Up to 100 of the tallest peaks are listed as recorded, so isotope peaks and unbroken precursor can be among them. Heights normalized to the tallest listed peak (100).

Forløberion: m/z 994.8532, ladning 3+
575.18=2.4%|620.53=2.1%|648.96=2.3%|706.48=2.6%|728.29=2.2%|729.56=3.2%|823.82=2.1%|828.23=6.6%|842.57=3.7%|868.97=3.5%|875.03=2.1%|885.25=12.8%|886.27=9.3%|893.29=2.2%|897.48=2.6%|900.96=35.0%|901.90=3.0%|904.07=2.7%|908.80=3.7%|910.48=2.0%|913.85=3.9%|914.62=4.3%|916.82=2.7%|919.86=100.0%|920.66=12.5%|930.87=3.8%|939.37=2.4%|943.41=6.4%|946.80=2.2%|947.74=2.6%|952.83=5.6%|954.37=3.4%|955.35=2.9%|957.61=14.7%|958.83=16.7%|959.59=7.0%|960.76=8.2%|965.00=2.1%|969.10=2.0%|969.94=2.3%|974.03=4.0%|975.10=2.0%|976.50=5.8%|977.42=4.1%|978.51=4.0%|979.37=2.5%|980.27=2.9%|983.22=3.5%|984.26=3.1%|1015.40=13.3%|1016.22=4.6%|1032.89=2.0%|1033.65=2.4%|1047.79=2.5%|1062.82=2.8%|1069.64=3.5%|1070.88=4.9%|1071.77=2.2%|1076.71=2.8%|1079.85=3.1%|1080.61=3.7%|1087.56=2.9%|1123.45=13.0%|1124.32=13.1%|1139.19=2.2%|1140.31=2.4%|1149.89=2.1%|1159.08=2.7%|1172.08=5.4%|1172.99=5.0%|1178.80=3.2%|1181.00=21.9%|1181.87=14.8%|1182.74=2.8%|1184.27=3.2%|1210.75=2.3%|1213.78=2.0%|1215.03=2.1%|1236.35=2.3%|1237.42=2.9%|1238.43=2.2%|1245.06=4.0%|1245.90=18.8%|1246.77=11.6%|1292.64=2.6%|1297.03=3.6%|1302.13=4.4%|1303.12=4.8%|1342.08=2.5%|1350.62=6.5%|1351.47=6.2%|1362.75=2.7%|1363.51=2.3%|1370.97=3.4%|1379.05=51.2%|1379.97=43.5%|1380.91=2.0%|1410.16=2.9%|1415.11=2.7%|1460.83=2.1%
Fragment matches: y23 3+ at 919.86 | y23 2+ at 1379.05 | y19 2+ at 1181.00 | y15 2+ at 958.83 | y24 3+ at 957.61 | y16 2+ at 1015.40 | y18 2+ at 1123.45 | y14 2+ at 885.25 | y7 at 842.57
Best hit: IIGPLEDSELFNQDDFH(cam)LLENIILK
Conf.: very likely
Chemical formula: C136H212N32O43
Calculated mass: 2981.5386 Da
Bond coverage: 8 of 24
Residues the ladder does not order: G3-E6, S8-E9, N12-L18, L19-K25

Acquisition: In terms of species, the sample is from Rattus norvegicus. The protease here was trypsin. These are CID spectra acquired on LTQ Orbitrap Elite. Fragment masses are of low resolution, good to about 0.5 m/z.